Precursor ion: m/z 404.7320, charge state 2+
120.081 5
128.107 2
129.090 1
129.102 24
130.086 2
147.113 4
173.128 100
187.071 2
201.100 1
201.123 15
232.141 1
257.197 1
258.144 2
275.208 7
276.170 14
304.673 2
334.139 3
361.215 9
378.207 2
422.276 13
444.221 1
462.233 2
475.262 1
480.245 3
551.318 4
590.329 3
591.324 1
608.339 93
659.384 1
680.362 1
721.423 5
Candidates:
- SLGEFKK [very high]
Mods: none
Formula: C37H61N9O11
Backbone bonds with an ion: 6 of 6
Source protein: Sec-independent protein translocase protein TatA (tatA, B2UMD4)
Position in protein: 41-47
Organism: Akkermansia muciniphila
Fragment annotation:
120.081 → immonium F
129.102 → y1-H2O
130.086 → y1-NH3
147.113 → y1
173.128 → a2
187.071 → internal GE
201.123 → b2
257.197 → y2-H2O
258.144 → b3
275.208 → y2
276.170 → internal FK
304.673 → y5++
334.139 → internal GEF
361.215 → y6++
422.276 → y3
462.233 → internal GEFK
551.318 → y4
590.329 → y5-H2O
608.339 → y5
721.423 → y6

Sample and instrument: The sample originates from Akkermansia muciniphila ATCC BAA-835. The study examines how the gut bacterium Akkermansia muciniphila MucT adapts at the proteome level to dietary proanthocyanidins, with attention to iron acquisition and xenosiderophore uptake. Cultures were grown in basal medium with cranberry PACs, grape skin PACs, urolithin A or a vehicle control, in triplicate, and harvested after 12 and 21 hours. The sample: strain: MucT (ATCC BAA-835); material: cells; medium: basal medium; treatment: vehicle control; time: 21 h. Proteolysis was carried out with trypsin. MS2 spectra: HCD, acquired on Orbitrap Exploris 480.